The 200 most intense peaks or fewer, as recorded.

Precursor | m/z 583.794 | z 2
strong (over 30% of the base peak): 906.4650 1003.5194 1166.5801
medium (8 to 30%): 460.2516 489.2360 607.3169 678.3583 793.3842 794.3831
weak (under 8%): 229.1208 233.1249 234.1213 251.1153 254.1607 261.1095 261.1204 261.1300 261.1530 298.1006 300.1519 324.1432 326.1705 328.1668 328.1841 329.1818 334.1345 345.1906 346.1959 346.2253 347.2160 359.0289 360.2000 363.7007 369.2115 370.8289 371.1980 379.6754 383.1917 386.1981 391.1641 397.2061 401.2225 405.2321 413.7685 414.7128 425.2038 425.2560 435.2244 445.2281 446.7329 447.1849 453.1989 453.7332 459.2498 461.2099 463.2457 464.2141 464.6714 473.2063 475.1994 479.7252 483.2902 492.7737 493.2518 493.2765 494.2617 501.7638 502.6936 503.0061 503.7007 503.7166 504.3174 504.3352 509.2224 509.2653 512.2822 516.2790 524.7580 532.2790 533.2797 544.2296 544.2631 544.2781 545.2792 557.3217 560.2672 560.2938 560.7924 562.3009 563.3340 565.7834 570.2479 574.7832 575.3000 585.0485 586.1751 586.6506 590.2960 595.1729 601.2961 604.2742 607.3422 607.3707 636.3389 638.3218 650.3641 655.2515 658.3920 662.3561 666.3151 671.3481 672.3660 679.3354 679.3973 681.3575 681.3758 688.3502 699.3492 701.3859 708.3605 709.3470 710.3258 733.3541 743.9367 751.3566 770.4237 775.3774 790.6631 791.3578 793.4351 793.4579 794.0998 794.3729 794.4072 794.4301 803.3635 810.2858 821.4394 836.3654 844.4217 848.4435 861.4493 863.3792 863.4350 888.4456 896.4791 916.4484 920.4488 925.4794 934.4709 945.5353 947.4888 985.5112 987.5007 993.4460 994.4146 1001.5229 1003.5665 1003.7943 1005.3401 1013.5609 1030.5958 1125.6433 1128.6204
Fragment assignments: y_4+ = 460.2516; y_5+ +F = 607.3169; y_6+ +A = 678.3583; y_7+ +D = 793.3842; y_8+ +L = 906.4650; y_8++ = 453.7332; y_9+ +P = 1003.5194; b_2+ +YP = 261.1204; b_4+ +LD = 489.2360; b_5+ +A = 560.2672; b_8+ +FGV = 863.4350; y_3-NH3+ = 386.1981; y_5-NH3+ = 590.2960; y_7-H2O+ = 775.3774; y_8-H2O+ = 888.4456; y_8-NH3++ = 445.2281; y_9-H2O+ = 985.5112; y_9-H2O++ = 493.2518; a_2+ = 233.1249; a_5+ = 532.2790; precursor-H2O++ = 574.7832; precursor+ = 1166.5801; int. LDA = 300.1519; int. PLD = 326.1705; int. PLDA = 397.2061; int. PLDAF = 544.2781; int. PLDAFG = 601.2961; int. PLDAF isotope = 545.2792
Proposed peptide: YPLDAFGVER (99%)
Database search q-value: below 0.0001 | Protein: Lipoprotein (CCNA_02597, A0A0H3C9H7) | Residues: 104-113 | Species: Caulobacter vibrioides | Observed mass: 1165.573 Da

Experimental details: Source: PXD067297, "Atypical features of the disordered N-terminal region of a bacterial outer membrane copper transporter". The sample was sourced from Caulobacter vibrioides NA1000. Sample details: strain: NA1000; medium: PYE. The proteins were cleaved with trypsin. Instrument: timsTOF Pro.